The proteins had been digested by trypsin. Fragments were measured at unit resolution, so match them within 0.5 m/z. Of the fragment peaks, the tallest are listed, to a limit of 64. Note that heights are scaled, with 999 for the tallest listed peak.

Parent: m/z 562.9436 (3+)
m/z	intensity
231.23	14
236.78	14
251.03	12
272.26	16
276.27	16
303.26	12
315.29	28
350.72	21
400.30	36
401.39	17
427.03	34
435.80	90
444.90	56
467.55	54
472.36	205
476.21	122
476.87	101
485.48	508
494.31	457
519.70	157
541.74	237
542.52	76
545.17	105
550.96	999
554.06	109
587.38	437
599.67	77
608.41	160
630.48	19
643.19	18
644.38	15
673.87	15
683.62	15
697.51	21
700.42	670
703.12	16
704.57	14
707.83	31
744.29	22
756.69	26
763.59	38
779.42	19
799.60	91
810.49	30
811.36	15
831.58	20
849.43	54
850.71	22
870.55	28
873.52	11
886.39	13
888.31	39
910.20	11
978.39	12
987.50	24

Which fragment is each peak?
472.36 y4 | 587.38 y5 | 700.42 y6 | 350.72 y6^2+ | 799.60 y7 | 400.30 y7^2+ | 744.29 b9 | 444.90 b11^2+ | 987.50 b12 | 494.31 b12^2+ | 550.96 b13^2+ | 608.41 b14^2+ | 870.55 b11-H2O | 435.80 b11-H2O^2+ | 485.48 b12-H2O^2+ | 541.74 b13-H2O^2+

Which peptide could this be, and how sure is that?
{"RSGGGAGSNGSVLDPAER": "99%"}